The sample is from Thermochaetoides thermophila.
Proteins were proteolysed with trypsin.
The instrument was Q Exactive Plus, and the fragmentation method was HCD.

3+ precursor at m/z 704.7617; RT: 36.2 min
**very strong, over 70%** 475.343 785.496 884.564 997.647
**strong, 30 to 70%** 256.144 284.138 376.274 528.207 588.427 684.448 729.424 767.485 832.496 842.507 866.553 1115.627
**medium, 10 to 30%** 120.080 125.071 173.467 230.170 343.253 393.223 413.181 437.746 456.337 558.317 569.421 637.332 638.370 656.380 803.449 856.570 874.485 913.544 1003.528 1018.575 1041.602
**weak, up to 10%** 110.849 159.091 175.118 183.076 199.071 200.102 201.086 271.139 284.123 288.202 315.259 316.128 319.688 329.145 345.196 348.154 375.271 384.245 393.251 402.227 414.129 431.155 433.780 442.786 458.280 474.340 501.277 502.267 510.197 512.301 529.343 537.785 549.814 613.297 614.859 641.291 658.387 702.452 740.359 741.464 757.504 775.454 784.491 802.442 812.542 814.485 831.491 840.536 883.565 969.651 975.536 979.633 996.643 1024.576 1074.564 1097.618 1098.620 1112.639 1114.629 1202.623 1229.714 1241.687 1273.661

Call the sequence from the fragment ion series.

Since the precursor at m/z 704.7617 has charge 3+, its neutral mass is 2111.263 Da.

Take water plus a proton (19.018) as the start and read the y series from the C-terminus:
y1 376.274: +357.256 = K(+229.16)
y2 475.343: +99.069 = V
y3 588.427: +113.084 = L/I
y5 832.496: +244.069 = a mass that would fit D + E, or M(+15.99) + P
y6 1018.575: +186.079 = W
y7 1115.627: +97.052 = P
MH+ - last y ion: 996.64 = unidentified residues

b ions read from the N-terminal end; the starting point is a proton (1.007):
b1 343.253: +342.246 = L/I with the terminal +229.16
b2 456.337: +113.084 = L/I
b3 569.421: +113.084 = L/I
b4 684.448: +115.027 = D
b5 785.496: +101.048 = T
b6 884.564: +99.068 = V
b7 997.647: +113.083 = L/I

That gives [TMT6plex]-LLLDTVLPW{244.069}LVK[TMT6plex]; these steps do not settle the rest. Mass does not tell L from I, so L stands for either.

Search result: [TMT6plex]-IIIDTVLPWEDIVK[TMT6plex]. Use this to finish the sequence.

The gap of 244.069 is ED, calculated 244.070.
Peptide mass: 2111.265 Da (calculated).

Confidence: near certain
Fragment ions: 376.274 y1, 475.343 y2, 588.427 y3, 832.496 y5, 1018.575 y6, 1115.627 y7, 558.317 y7^2+, 614.859 y8^2+, 343.253 b1, 456.337 b2, 569.421 b3, 684.448 b4, 785.496 b5, 884.564 b6, 997.647 b7, 814.485 y5-H2O, 501.277 y6-NH3^2+, 1097.618 y7-H2O, 767.485 b5-H2O, 866.553 b6-H2O, 979.633 b7-H2O, 315.259 a1, 757.504 a5, 856.570 a6, 969.651 a7, 256.144 PW-CO internal, 284.138 PW internal, 316.128 WE internal, 413.181 PWE internal, 431.155 WED internal, 528.207 PWED internal, 641.291 PWEDI internal, 740.359 PWEDIV internal, 159.091 imm. W, 230.170 whole tag, 1098.620 y7-H2O isotope
Probable second peptide in the scan: [TMT6plex]-DLPTFAEAQAIAEQIIR (3+, m/z 705.72): 175.118 y1, 288.202 y2, 458.280 b2, 529.343 y4, 656.380 b4, 658.387 y5, 729.424 y6, 803.449 b5, 842.507 y7, 874.485 b6, 913.544 y8, 1003.528 b7, 1041.602 y9, 1074.564 b8, 1112.639 y10, 1202.623 b9, 1241.687 y11, 1273.661 b10